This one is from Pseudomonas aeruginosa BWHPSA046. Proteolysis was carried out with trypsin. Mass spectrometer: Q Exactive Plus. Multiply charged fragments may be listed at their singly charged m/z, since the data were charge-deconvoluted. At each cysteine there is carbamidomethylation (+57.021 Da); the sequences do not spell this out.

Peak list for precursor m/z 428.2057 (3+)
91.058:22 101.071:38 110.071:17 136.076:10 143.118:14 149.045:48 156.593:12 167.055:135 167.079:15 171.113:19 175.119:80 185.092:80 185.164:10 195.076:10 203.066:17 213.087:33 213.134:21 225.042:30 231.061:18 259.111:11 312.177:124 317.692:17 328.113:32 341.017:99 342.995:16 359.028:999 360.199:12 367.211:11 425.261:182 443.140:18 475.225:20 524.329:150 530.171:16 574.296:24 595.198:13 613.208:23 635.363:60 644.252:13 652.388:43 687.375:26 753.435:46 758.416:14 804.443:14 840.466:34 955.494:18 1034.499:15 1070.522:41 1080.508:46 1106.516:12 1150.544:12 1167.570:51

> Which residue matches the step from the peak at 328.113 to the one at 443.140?
With a residue mass of 115.027, aspartate (D) matches the gap of 115.027.

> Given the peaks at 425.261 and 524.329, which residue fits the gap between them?
Gap of 99.068 observed, consistent with residue mass 99.068 for valine (V).

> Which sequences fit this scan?
DPDDSTQVIHR
Estimated confidence: near certain, 99%

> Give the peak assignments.
  101.071 Imm-Q
  110.071 Imm-H
  156.593 y2^2
  175.119 y1
  185.092 a2
  195.076 b2-H2O
  213.087 b2
  213.134 y3^2
  312.177 y2
  328.113 b3
  425.261 y3
  443.140 b4
  524.329 y4
  530.171 b5
  613.208 b6-H2O
  635.363 y5-NH3
  644.252 internal PDDSTQ
  652.388 y5
  753.435 y6
  840.466 y7
  955.494 y8
  1070.522 y9
  1150.544 y10-NH3
  1167.570 y10

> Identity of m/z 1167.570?
The signal at m/z 1167.570 is annotated y10: the last 10 residues (PDDSTQVIHR), charge 1+.

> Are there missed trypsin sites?
Zero.

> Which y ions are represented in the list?
y1, y2, y3, y4, y5, y6, y7, y8, y9 and y10.